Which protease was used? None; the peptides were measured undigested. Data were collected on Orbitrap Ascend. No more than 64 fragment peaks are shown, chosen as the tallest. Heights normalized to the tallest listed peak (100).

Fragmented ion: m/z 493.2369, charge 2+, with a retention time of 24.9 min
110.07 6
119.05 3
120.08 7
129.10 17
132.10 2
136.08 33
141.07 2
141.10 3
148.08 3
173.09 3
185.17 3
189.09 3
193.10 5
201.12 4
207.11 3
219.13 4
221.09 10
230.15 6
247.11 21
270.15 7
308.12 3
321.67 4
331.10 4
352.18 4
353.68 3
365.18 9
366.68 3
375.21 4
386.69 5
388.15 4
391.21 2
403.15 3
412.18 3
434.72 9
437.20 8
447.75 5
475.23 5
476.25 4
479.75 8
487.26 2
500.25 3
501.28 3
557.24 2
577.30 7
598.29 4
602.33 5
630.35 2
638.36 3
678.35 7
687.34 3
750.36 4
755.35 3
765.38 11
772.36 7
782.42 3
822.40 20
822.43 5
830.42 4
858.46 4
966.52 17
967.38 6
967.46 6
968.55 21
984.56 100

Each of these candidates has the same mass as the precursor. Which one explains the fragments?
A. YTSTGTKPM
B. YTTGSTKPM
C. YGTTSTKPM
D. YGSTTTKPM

Option D: YGSTTTKPM. Matched b and y ions per candidate: 4 for A, 4 for B, 6 for C and 9 for D.

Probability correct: 99%
Assigned peaks:
| m/z | ion |
|---|---|
| 136.08 | imm(Y) |
| 247.11 | y2 |
| 822.40 | y8 |
| 765.38 | y7 |
| 221.09 | b2 |
| 577.30 | y5 |
| 678.35 | y6 |
| 193.10 | a2 |
| 375.21 | y3 |
| 476.25 | y4 |
| 308.12 | b3 |